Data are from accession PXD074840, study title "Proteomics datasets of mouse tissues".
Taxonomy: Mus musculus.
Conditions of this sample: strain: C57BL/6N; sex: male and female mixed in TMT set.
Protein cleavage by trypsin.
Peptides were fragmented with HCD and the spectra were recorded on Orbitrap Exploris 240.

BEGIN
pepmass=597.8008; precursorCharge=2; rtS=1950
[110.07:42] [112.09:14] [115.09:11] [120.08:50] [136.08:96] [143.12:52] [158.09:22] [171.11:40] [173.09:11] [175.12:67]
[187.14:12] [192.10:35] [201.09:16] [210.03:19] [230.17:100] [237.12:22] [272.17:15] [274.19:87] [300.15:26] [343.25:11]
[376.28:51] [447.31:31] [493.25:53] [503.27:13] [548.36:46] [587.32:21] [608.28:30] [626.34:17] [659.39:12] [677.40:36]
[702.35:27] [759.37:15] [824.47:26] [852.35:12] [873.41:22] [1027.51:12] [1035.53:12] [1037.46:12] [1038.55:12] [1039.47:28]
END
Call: (tmt)-IEDN(deam)GNFR
How sure: 99%
Modified residues: a TMT 6/10/11-plex tag on the N-terminus and deamidation on N4 | Chemical formula: C48[13C]4H80N13[15N]O18 | Precursor error: -0.8 ppm | Matched intensity: 36% | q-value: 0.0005
Peak identities:
  230.17 intact tag
  175.12 y1
  493.25 y4
  120.08 imm. F
  608.28 y5
  702.35 b4
  873.41 b6
  158.09 y1-NH3
  587.32 b3
  759.37 b5
  112.09 imm. R-NH3
  852.35 y7
  343.25 b1